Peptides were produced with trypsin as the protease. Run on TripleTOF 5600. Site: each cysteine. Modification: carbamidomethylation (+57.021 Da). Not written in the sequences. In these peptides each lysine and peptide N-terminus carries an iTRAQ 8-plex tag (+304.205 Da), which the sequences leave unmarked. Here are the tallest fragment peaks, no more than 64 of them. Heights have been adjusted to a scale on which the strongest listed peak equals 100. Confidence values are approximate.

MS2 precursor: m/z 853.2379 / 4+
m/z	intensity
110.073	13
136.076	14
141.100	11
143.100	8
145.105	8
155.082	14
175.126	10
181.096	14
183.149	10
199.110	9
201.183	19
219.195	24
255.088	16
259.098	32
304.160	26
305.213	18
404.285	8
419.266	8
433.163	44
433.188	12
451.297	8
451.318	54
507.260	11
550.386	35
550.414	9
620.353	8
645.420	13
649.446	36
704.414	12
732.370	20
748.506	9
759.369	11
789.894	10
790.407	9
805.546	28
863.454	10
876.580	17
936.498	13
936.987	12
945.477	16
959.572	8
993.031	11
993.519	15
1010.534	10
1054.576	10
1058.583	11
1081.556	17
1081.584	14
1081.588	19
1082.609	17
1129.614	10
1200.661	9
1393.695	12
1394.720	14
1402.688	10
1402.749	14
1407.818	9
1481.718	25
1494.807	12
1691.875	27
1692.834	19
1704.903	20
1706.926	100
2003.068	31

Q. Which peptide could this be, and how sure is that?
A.
  RMEAAFAPTDSPLPTIPGYDVAGVVVK 99%

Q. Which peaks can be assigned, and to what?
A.
136.08  Imm-Y
305.21  cleaved tag
451.32  y1
550.39  y2
649.45  y3
704.41  y11^2
732.37  b11-H2O^2
789.89  b12^2
805.55  y5
876.58  y6
936.50  b15-H2O^2
936.99  b15-NH3^2
945.48  b15^2
993.03  b16-H2O^2
993.52  b6-NH3
1010.53  b6
1081.58  b7
1200.66  y21^2
1394.72  b10
1407.82  y11
1481.72  b11
1691.88  b13
2003.07  b16

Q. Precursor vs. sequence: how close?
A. Calculated m/z: 853.2217; error: +19.0 ppm.